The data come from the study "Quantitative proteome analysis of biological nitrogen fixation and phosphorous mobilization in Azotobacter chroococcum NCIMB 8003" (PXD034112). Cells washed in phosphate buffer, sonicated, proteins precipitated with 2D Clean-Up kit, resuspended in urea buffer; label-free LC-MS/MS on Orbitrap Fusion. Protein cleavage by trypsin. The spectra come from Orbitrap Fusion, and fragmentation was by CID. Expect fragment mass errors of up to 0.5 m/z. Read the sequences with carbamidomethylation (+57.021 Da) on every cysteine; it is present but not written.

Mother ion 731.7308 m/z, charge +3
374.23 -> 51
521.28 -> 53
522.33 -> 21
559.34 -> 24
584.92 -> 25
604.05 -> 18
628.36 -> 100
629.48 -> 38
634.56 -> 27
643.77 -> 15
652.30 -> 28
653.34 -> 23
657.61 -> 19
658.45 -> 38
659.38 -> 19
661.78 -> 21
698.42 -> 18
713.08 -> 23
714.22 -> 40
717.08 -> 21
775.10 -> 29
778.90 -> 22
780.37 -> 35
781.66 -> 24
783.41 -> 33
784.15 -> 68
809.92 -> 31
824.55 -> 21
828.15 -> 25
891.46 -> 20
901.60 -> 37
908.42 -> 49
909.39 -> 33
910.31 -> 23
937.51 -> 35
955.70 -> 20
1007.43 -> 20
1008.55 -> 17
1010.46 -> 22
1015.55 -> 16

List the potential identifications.
ADKLTVPVYAQVQQMFAQR 0.99

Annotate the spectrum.
y3+: 374.23
y4+: 521.28
y4+ isotope: 522.33
b11-H2O++: 584.92
y10++: 604.05
b6+: 628.36
b6+ isotope: 629.48
b12-H2O++: 634.56
b12++: 643.77
y5+: 652.30
b13-H2O++: 698.42
y6+: 780.37
y13++: 783.41
b8+: 824.55
b15-H2O++: 828.15
b16-H2O++: 901.60
y7+: 908.42
y7+ isotope: 909.39
y8+: 1007.43
b18++: 1010.46

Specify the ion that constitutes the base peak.
m/z 628.36 is labelled b6+, which refers to the first 6 residues (ADKLTV), charge 1+.

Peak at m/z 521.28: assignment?
m/z 521.28 is identified as y4+, representing the last 4 residues (FAQR), charge 1+.

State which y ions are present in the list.
y3, y4, y5, y6, y7, y8, y10 and y13.